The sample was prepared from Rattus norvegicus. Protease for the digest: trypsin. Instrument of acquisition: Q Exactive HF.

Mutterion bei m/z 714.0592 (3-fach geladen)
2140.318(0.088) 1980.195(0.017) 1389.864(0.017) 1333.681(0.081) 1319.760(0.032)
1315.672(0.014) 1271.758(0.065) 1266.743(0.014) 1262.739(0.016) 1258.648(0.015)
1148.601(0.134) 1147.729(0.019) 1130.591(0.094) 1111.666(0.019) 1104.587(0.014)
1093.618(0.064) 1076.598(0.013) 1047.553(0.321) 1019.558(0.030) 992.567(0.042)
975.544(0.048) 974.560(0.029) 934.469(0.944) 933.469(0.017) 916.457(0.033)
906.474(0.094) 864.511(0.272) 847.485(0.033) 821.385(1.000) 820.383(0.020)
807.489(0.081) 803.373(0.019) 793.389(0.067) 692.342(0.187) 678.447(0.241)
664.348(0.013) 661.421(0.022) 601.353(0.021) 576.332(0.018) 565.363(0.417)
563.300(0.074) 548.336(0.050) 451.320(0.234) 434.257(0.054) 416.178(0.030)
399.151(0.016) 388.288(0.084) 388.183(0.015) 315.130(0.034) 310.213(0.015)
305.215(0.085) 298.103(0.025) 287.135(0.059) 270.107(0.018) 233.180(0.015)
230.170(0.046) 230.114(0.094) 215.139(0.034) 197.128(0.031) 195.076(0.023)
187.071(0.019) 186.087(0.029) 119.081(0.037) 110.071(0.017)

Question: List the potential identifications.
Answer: [TMTpro]-EEEELITQGELNK[TMTpro] 0.99

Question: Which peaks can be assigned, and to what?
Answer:
ion	m/z
QG internal	186.09
GE internal	187.07
IT-H2O internal	197.13
IT internal	215.14
TQ internal	230.11
TQG internal	287.14
whole tag	305.22
QGE internal	315.13
TQGE internal	416.18
b(1)	434.26
y(1)	451.32
y(2)-NH3	548.34
b(2)	563.30
y(2)	565.36
y(3)-NH3	661.42
a(3)	664.35
y(3)	678.45
b(3)	692.34
a(4)	793.39
b(4)-H2O	803.37
y(4)	807.49
b(4)	821.39
y(5)-NH3	847.49
y(5)	864.51
a(5)	906.47
b(5)-H2O	916.46
b(5)	934.47
y(6)-H2O	974.56
y(6)-NH3	975.54
y(6)	992.57
a(6)	1019.56
b(6)	1047.55
y(7)-NH3	1076.60
y(7)	1093.62
b(7)-H2O	1130.59
b(7)	1148.60
b(8)-H2O	1258.65
b(9)-H2O	1315.67
b(9)	1333.68

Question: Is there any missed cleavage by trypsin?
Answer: No.

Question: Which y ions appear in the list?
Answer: y1, y2, y3, y4, y5, y6 and y7.

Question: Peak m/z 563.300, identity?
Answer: The signal at m/z 563.300 corresponds to b(2), namely the first 2 residues (EE), charge 1+.